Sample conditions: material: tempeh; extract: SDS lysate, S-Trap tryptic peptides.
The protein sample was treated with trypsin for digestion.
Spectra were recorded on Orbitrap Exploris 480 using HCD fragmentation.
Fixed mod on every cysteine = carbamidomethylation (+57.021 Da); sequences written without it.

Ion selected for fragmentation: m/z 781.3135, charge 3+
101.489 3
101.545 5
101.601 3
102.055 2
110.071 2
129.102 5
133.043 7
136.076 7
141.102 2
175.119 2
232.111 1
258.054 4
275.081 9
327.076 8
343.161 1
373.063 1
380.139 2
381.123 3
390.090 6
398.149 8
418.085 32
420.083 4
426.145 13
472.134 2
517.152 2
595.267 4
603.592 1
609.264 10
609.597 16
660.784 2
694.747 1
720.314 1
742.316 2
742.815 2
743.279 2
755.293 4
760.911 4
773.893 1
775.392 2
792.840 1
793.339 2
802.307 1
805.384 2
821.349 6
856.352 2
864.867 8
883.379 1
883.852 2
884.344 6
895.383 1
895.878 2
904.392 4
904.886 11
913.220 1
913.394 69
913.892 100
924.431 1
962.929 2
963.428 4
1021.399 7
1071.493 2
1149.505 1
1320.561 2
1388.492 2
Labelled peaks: 175.119 y1 +R | 595.267 y4 +PCY | 755.293 y5 +C | 884.344 y6 +E | 1021.399 y7 +H | 1149.505 y8 +K | 1320.561 y10 +GN | 660.784 y10++ | 742.316 y11++ +Y | 792.840 y12++ +T | 821.349 y13++ +G | 864.867 y14++ +S | 913.394 y15++ +P | 962.929 y16++ +V | 258.054 b2 +CN[Ammonia-loss] | 418.085 b3 +C | 517.152 b4 +V | 856.352 y14-NH3++ | 904.392 y15-H2O++ | 904.886 y15-NH3++ | 133.043 a1 | 390.090 a3 | 343.161 internal PSGT | 102.055 imm. E | 110.071 imm. H | 136.076 imm. Y | 742.815 y11++ iso1 | 793.339 y12++ iso1 | 913.892 y15++ iso1 | 963.428 y16++ iso1
Candidates:
* CN[Ammonia-loss]CVPSGTYGNKHECPCYR (moderate, 75%)